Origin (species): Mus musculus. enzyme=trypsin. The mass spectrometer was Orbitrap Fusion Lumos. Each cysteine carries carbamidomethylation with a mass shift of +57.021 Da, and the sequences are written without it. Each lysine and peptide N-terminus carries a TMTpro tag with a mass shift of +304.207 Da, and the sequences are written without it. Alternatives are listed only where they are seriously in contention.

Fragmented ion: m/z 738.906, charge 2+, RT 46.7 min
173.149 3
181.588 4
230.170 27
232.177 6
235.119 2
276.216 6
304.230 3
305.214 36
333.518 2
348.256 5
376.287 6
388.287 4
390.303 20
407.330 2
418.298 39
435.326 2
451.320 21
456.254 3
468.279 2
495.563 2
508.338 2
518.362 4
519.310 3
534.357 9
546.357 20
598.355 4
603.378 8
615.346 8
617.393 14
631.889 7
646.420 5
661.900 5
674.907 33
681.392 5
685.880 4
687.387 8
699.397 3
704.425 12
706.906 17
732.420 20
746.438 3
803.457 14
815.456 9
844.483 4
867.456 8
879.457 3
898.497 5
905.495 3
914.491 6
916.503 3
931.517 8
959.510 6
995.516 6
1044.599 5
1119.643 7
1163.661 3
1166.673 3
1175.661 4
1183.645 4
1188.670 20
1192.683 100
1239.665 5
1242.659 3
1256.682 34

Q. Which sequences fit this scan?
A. LQGEM[Oxidation]M[Oxidation]K (99%)

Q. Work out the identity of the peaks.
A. cleaved tag = 305.21; a1 = 390.30; b1 = 418.30; y1 = 451.32; a2 = 518.36; y2-CH4SO = 534.36; b2 = 546.36; y2 = 598.36; b3 = 603.38; y3-CH4SO = 681.39; a4 = 704.43; precursor-CH4SO++ = 706.91; b4 = 732.42; b5-CH4SO = 815.46; y5-CH4SO = 867.46; b5 = 879.46; y6-CH4SO = 995.52

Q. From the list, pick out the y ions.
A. y1 and y2.